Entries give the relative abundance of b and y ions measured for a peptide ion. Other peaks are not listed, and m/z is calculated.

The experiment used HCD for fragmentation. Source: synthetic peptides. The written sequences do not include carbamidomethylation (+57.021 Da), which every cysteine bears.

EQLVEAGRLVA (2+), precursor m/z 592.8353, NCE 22
mz=189.123 int=11 y2
mz=258.108 int=23 b2
mz=371.193 int=16 b3
mz=464.285 int=9 y9++
mz=470.261 int=15 b4
mz=498.777 int=34 b9++
mz=515.330 int=24 y5
mz=548.311 int=53 b10++
mz=586.367 int=41 y6
mz=715.410 int=100 y7
mz=814.478 int=42 y8
mz=927.562 int=41 y9

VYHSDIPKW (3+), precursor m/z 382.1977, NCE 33
mz=205.097 int=30 y1
mz=215.626 int=23 y3++
mz=263.139 int=1 b2
mz=301.632 int=16 b5++
mz=333.192 int=52 y2
mz=400.198 int=34 b3
mz=430.245 int=100 y3
mz=441.727 int=19 y7++
mz=487.230 int=6 b4
mz=523.259 int=7 y8++
mz=543.329 int=7 y4
mz=602.257 int=54 b5
mz=658.356 int=3 y5
mz=715.341 int=3 b6
mz=745.388 int=17 y6
mz=882.447 int=2 y7

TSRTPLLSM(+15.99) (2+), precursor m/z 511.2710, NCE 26
mz=166.053 int=43 y1
mz=189.087 int=7 b2
mz=253.085 int=84 y2
mz=345.188 int=2 b3
mz=366.169 int=11 y3
mz=385.232 int=3 b7++
mz=428.748 int=4 b8++
mz=446.236 int=5 b4
mz=479.253 int=1 y4
mz=576.306 int=4 y5
mz=656.373 int=27 b6
mz=677.354 int=2 y6
mz=769.457 int=100 b7
mz=833.455 int=3 y7
mz=856.489 int=40 b8